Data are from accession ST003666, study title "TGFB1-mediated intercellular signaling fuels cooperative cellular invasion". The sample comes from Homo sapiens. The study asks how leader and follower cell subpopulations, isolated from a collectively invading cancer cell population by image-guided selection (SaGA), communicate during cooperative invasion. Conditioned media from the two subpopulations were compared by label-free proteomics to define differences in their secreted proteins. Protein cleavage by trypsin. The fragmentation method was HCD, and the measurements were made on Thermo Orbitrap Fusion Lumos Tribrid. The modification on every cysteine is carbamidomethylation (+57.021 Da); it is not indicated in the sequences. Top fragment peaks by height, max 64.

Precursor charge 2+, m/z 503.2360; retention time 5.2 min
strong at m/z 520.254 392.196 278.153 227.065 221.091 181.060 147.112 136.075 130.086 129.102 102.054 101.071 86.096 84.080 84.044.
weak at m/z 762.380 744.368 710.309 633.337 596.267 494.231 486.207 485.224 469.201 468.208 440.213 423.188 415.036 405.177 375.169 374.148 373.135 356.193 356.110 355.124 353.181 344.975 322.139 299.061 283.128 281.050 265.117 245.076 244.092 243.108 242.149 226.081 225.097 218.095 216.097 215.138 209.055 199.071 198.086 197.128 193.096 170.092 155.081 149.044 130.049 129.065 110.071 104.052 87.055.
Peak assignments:
Imm-L/I	86.096
Imm-E-18	84.044
y1	147.112
y3	392.196
y1-18	129.102
Imm-E	102.054
y2	278.153
y4	520.254
a1	101.071
b2-17	227.065
y1-17	130.086
Imm-K-17	84.080
b2-18	226.081
parent-18^2	494.231
b3-18	355.124
y5	633.337
Imm-M	104.052
b4-18	468.208
internal-QN	243.108
b5-18	596.267
b6-18	710.309
y3-17	375.169
b3-17	356.110
b2	244.092
internal-IQ	242.149
internal-IQN	356.193
internal-DE	245.076
Imm-N	87.055
y6	762.380
internal-QNM	374.148
b3	373.135
y6-18	744.368
a2	216.097
Leading candidate: QDEIQNMK (99%)
Molecular formula: C40H68N12O16S
Calculated monoisotopic mass: 1004.4597 Da
Bonds covered: 6 of 7
Protein's organism: Homo sapiens
Observed mass: 1004.457 Da